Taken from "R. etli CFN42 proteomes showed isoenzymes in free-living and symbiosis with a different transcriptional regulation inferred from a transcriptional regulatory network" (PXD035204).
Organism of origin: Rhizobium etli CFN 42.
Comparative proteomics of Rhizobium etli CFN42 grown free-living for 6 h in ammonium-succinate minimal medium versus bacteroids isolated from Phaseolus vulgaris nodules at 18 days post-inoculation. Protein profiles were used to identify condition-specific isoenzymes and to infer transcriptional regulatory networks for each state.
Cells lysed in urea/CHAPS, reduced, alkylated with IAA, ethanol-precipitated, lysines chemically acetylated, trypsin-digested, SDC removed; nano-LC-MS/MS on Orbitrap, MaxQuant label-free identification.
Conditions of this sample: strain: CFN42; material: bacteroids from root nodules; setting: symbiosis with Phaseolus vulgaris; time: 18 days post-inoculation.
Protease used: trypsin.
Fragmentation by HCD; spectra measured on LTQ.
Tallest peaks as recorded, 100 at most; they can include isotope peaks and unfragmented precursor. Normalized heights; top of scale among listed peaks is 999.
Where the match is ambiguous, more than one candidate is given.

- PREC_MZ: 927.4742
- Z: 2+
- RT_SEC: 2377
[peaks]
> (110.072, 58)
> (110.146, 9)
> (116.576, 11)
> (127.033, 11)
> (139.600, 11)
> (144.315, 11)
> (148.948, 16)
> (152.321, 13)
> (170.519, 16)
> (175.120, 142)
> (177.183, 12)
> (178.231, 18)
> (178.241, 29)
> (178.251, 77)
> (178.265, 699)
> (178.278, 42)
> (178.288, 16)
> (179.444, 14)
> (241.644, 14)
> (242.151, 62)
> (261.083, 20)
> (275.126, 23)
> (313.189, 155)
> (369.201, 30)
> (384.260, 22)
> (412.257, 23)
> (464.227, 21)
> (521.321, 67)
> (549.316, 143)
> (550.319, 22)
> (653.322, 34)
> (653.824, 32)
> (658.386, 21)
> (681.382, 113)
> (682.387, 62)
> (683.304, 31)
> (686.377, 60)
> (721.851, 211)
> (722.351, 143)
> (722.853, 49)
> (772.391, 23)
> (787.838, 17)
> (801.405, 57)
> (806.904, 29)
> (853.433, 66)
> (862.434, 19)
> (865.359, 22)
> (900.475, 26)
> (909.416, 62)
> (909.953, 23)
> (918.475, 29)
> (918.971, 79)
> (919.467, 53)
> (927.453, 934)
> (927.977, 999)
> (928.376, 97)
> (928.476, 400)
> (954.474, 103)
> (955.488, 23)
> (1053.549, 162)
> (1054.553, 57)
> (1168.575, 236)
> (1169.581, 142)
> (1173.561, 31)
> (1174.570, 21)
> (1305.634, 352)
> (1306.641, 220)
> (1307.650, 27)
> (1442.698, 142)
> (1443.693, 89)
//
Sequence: LQAVHHDVTGDNVVGHR, firm, 99%
Mods: none; Formula: C78H124N28O25; Monoisotopic mass: 1852.9292 Da; Precursor mass error: +2.5 ppm; Explained intensity: 48%; Bonds covered: 11 of 16; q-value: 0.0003; Source protein: Probable aminotransferase protein (RHE_CH00224, Q2KDN8); Location: 208-224; Species: Rhizobium etli
Assignments: imm. H at 110.07, y(1) at 175.12, b(2) at 242.15, int(HH) at 275.13, b(3) at 313.19, y(3) at 369.20, a(4) at 384.26, b(4) at 412.26, a(5) at 521.32, b(5) at 549.32, b(5) isotope at 550.32, y(12)++ at 653.32, y(12)++ isotope at 653.82, a(6) at 658.39, y(6) at 681.38, y(6) isotope at 682.39, b(6) at 686.38, y(13)++ at 721.85, y(13)++ isotope at 722.35, y(13)++ 2nd isotope at 722.85, b(7) at 801.41, y(15)++ at 806.90, y(8) at 853.43, b(8) at 900.48, parent-H2O++ at 918.48, parent-NH3++ at 918.97, parent-NH3++ isotope at 919.47, y(9) at 954.47, y(10) at 1053.55, y(10) isotope at 1054.55, y(11) at 1168.58, y(11) isotope at 1169.58, b(11) at 1173.56, b(11) isotope at 1174.57, y(12) at 1305.63, y(12) isotope at 1306.64, y(12) 2nd isotope at 1307.65, y(13) at 1442.70, y(13) isotope at 1443.69